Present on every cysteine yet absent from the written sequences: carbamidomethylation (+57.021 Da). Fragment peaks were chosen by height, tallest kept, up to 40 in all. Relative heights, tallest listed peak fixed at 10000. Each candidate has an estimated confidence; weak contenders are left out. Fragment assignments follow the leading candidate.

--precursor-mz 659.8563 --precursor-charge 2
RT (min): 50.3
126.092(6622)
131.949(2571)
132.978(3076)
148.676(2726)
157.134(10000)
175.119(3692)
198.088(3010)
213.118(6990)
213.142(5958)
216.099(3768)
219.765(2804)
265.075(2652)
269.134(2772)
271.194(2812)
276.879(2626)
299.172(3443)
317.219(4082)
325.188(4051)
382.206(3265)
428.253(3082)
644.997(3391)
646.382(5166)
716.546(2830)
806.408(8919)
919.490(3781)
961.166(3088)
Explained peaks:
317.219 → y2
646.382 → y5
806.408 → y6
919.490 → y7
299.172 → b3
428.253 → y3-H2O
382.206 → b4-H2O
157.134 → a2
126.092 → imm K(ac)-NH3
Possible identities: {"AINTICSLEK[Acetyl]K": 0.70, "AINTICSLEKK[Acetyl]": 0.25}
Too few site-determining ions to place the modification firmly.
Protein match: Anaphase-promoting complex subunit 7 (Anapc7, Q9WVM3)
Organism: Mus musculus
Observed mass: 1317.698 Da

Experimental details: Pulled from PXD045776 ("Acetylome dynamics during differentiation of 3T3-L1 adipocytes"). Sample species: Mus musculus. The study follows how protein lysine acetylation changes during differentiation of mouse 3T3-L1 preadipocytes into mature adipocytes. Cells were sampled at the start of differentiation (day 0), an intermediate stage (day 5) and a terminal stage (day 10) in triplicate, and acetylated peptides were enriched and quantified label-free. Experimental condition: strain: 3T3-L1; material: differentiating adipocyte cells; extract: acetyl-lysine peptide immunoaffinity enrichment. Enzyme used for proteolysis: trypsin. The mass spectrometer was Q Exactive HF.